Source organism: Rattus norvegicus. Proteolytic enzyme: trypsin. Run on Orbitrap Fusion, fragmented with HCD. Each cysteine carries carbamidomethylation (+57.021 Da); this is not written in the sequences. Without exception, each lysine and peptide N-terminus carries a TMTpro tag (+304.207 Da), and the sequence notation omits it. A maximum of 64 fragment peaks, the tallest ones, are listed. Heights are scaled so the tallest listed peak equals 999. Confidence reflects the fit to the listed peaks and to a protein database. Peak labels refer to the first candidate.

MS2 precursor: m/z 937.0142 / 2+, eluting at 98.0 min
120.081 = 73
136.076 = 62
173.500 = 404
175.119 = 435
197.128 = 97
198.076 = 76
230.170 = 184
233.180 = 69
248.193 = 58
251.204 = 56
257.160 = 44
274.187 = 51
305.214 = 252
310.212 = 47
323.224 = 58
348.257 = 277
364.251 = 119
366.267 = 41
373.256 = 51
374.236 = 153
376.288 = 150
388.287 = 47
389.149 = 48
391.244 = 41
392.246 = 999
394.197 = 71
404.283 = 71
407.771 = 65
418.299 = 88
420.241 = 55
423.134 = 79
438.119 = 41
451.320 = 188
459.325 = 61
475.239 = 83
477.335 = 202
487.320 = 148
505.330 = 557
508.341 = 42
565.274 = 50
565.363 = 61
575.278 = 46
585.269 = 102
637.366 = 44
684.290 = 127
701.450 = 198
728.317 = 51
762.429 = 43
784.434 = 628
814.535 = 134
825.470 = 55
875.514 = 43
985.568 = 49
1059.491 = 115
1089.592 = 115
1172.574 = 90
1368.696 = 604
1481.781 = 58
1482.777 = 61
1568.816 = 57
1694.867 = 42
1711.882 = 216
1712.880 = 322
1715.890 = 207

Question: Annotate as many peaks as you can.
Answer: {"392.246": "b1", "784.434": "y6", "1368.696": "y11", "505.330": "b2", "175.119": "y1", "305.214": "tag ion", "477.335": "a2", "701.450": "b4", "487.320": "b2-H2O", "814.535": "b5", "364.251": "a1", "1059.491": "y8", "1089.592": "b7", "585.269": "internal PVICD", "197.128": "internal PV", "1172.574": "y9", "423.134": "internal CDF", "120.081": "immonium F", "136.076": "immonium Y", "1482.777": "y12+i", "1481.781": "y12", "274.187": "y2", "389.149": "internal ICD", "310.212": "internal IPV", "257.160": "y2-NH3", "637.366": "y5"}

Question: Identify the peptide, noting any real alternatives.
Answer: SIPVICDFYSLVR (almost certain, 99%)

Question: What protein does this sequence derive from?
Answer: Inactive hydroxysteroid dehydrogenase-like protein 1 (Hsdl1, Q4V8B7), residues 37 to 49.

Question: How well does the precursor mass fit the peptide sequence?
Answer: The m/z should be 937.0143 in theory, so the error is -0.1 ppm.

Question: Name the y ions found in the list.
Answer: y1, y2, y5, y6, y8, y9, y11 and y12.

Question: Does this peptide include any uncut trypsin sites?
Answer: No missed sites.